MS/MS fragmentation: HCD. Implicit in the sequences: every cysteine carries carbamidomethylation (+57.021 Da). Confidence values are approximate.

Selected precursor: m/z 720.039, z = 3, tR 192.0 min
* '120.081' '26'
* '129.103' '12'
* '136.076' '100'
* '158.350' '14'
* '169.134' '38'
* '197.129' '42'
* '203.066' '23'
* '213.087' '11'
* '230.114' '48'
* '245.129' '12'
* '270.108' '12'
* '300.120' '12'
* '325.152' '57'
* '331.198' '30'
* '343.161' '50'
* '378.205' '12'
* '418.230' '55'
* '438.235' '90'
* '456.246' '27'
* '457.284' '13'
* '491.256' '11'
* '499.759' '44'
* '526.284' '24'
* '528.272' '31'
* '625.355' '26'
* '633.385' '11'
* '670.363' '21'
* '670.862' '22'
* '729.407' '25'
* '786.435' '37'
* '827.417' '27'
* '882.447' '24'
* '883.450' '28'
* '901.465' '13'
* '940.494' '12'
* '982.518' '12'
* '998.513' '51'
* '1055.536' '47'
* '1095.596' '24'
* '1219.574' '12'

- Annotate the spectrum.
  331.198 [y3]; 418.230 [y4]; 729.407 [y7]; 786.435 [y8]; 901.465 [y9]; 998.513 [y10]; 499.759 [y10 2+]; 1055.536 [y11]; 528.272 [y11 2+]; 203.066 [b2]; 300.120 [b3]; 827.417 [b8]; 940.494 [b9]; 129.103 [y1-H2O]; 883.450 [y9-H2O]; 169.134 [int PV-CO]; 197.129 [int PV]; 213.087 [int DP]; 270.108 [int GPD]; 526.284 [int PVTLN(+0.98)]; 625.355 [int PVTLN(+0.98)V]; 136.076 [imm. Y]

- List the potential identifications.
    SDPVTLN(+0.98)VLYGPDGPTISPSK (prob. 0.99)

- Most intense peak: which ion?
  m/z 136.076 is labelled imm. Y, which refers to the immonium ion of tyrosine.